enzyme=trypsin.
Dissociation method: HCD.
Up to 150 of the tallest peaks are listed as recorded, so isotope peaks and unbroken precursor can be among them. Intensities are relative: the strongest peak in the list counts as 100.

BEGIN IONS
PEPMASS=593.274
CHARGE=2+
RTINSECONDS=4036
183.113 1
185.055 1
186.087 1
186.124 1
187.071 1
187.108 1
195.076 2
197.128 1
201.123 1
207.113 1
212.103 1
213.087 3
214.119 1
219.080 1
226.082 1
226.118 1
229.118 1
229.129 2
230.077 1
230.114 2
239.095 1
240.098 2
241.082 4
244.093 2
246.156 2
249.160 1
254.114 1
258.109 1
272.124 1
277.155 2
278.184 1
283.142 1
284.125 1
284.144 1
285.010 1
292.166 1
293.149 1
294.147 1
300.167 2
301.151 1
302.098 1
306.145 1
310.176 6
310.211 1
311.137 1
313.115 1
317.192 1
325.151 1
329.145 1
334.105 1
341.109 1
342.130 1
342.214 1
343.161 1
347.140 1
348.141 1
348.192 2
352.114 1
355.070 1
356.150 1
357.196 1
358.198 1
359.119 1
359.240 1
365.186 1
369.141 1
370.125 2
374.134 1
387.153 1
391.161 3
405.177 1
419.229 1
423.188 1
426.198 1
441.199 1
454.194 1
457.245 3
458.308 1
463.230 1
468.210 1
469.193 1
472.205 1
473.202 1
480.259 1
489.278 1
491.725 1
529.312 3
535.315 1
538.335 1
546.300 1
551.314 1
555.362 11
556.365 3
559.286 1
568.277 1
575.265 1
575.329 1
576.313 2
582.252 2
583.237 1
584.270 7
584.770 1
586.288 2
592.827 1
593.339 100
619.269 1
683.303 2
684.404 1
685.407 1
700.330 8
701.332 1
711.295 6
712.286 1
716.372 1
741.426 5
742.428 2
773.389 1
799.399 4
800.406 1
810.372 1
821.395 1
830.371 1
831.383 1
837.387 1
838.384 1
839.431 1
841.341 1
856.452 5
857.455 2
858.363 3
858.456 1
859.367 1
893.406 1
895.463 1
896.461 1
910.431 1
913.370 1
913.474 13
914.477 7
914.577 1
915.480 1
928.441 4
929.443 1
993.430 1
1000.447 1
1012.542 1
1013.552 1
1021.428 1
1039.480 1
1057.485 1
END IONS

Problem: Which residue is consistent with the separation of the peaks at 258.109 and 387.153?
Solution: Here the gap is 129.044, a match for glutamate (E) with its residue mass of 129.043.

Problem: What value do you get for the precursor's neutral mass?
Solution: In daltons, 1184.533, from (m/z − 1.00728) × 2.

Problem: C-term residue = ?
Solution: Lysine (K).

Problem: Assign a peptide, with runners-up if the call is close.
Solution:
* QEEVNEFYK [secure, 99%]

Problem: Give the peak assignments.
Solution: internal VN-CO (186.124); internal EV-CO (201.123); internal VN (214.119); internal NE-H2O (226.082); internal EV (229.118); a2+ (230.114); b2-H2O+ (240.098); b2-NH3+ (241.082); internal NE (244.093); b2+ (258.109); internal FY-CO (283.142); internal FY-CO isotope (284.144); y2-H2O+ (292.166); y2-NH3+ (293.149); y2+ (310.176); internal FY (311.137); internal EVN-H2O (325.151); internal EVN (343.161); b3-H2O+ (369.141); b3-NH3+ (370.125); b3+ (387.153); internal NEF (391.161); y3+ (457.245); b4-H2O+ (468.210); b4-NH3+ (469.193); internal EEVN (472.205); y4-H2O+ (568.277); b5-H2O+ (582.252); b5-NH3+ (583.237); precursor-H2O++ (584.270); precursor-H2O++ isotope (584.770); y4+ (586.288); y5-NH3+ (683.303); y5+ (700.330); y5+ isotope (701.332); b6-H2O+ (711.295); y6+ (799.399); y6+ isotope (800.406); b7-H2O+ (858.363); b7-H2O+ isotope (859.367); y7-H2O+ (910.431); y7+ (928.441); y7+ isotope (929.443); b8-H2O+ (1021.428); y8-H2O+ (1039.480); y8+ (1057.485)

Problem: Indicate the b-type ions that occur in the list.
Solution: b2 and b3.

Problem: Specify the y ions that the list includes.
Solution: y2, y3, y4, y5, y6, y7 and y8.

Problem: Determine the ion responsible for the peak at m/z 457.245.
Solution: m/z 457.245 is due to y3+, that is, the last 3 residues (FYK), charge 1+.

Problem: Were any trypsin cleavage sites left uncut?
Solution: Zero.